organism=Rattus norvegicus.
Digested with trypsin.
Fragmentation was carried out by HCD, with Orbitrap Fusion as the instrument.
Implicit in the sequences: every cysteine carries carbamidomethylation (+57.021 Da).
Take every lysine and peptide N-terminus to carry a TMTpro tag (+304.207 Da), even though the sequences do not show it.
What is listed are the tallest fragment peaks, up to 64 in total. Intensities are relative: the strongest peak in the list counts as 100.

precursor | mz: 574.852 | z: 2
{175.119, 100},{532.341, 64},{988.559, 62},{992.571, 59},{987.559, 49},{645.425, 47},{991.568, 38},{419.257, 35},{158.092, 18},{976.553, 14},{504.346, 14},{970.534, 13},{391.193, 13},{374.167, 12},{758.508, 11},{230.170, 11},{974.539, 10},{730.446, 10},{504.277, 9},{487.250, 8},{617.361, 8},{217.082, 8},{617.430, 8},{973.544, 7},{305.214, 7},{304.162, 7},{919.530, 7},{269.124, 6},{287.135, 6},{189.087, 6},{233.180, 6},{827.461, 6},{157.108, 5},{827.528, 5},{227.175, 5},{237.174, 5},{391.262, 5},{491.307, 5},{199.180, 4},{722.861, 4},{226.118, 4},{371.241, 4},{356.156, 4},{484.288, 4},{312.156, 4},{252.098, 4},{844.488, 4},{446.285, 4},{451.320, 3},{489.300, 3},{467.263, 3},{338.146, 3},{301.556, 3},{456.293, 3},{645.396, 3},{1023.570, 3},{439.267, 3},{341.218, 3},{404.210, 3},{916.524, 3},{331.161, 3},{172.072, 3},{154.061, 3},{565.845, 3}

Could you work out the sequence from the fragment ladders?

In neutral form, the 2+ precursor at m/z 574.852 has a mass of 1147.689 Da.

y series, read from the C-terminus, beginning at water plus a proton (19.018):
y1 175.119: +156.101 = R
y2 304.162: +129.043 = E
y3 391.193: +87.031 = S
y4 504.277: +113.084 = L/I
y5 617.361: +113.084 = L/I
y6 730.446: +113.085 = L/I
Delta (MH+ - last y): 418.25 = N with the terminal +304.21

b ladder as read from the N-terminus, with a proton (1.007) as the base:
b1 419.257: +418.250 = N with the terminal +304.21
b2 532.341: +113.084 = L/I
b3 645.425: +113.084 = L/I
b4 758.508: +113.083 = L/I
Step from the final b ion to the whole peptide (MH+ - H2O): 372.18 = maybe W + W

Matched to NLLLSER, 1147.689 Da calc. The masses do not tell L from I, so that choice is not read from the ladders.

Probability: 99%
Marked peaks: 157.108 y1-H2O+; 158.092 y1-NH3+; 175.119 y1+; 189.087 internal-SE-CO; 199.180 internal-LL-CO; 217.082 internal-SE; 227.175 internal-LL; 287.135 y2-NH3+; 304.162 y2+; 305.214 whole tag; 374.167 y3-NH3+; 391.193 y3+; 391.262 a1+; 419.257 b1+; 487.250 y4-NH3+; 504.277 y4+; 504.346 a2+; 532.341 b2+; 565.845 prec-H2O++; 617.361 y5+; 617.430 a3+; 645.425 b3+; 730.446 y6+; 758.508 b4+; 827.528 b5-H2O+